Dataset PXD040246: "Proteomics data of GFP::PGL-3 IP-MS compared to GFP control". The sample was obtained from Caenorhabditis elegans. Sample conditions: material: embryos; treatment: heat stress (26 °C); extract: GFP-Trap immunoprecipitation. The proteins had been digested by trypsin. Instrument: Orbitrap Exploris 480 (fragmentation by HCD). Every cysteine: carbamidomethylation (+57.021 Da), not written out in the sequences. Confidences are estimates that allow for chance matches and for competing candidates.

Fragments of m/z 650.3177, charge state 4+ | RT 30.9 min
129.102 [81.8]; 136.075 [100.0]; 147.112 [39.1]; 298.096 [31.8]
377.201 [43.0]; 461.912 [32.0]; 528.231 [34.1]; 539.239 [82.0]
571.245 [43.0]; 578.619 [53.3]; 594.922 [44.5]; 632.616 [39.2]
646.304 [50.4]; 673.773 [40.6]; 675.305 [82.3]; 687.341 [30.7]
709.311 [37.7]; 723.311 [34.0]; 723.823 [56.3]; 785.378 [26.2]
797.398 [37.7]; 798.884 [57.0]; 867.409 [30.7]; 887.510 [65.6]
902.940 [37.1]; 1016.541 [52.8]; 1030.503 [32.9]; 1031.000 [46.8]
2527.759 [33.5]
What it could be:
1) HCLQPSAAHDDNVHEAIQVVTEK	0.99
Modifications: only the fixed ones
Error: +4.8 ppm
Share of listed intensity explained: 67%
Cleavages seen: 14 of 22
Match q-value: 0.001
Protein: Telomere_reg-2 domain-containing protein (CELE_F55A12.5, O01756)
Location: 362-384
Taxon: Caenorhabditis elegans
Residues the ladder does not order: H1-C2, L3-Q4, P5-S6, D10-N12, V13-H14, T21-E22
Explained peaks:
y1-H2O: 129.102
y1: 147.112
b2: 298.096
y3: 377.201
b14^3: 528.231
b4: 539.239
b15^3: 571.245
y15^3: 578.619
b16^3: 594.922
b17^3: 632.616
b12^2: 673.773
b18^3: 675.305
y19^3: 687.341
b6: 723.311
y14^2: 798.884
y8: 887.510
y16^2: 902.940
y19^2: 1030.503
y19^2 iso1: 1031.000